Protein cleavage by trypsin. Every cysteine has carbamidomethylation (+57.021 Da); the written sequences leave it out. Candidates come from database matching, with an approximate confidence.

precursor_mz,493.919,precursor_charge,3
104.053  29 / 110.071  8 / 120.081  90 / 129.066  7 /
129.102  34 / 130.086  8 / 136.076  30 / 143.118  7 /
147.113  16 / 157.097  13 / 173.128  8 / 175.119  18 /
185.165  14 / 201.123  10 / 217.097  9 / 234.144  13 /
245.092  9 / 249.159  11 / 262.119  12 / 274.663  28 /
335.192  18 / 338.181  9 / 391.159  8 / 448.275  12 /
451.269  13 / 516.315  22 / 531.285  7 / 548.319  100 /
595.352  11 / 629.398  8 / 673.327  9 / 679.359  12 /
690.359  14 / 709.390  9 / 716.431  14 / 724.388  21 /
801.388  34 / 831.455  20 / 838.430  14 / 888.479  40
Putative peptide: KPGFEGGQMPLYR
Assignment confidence: 99%
Modifications: none | Elemental formula: C67H102N18O18S | Calculated monoisotopic mass: 1478.7340 Da | Explained intensity: 50% | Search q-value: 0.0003
Assignments: {"104.053": "Imm-M", "120.081": "Imm-F", "136.076": "Imm-Y", "175.119": "y1", "274.663": "y4++", "338.181": "y2", "391.159": "internal GFEG", "451.269": "y3", "548.319": "y4", "673.327": "b7", "679.359": "y5", "801.388": "b8"}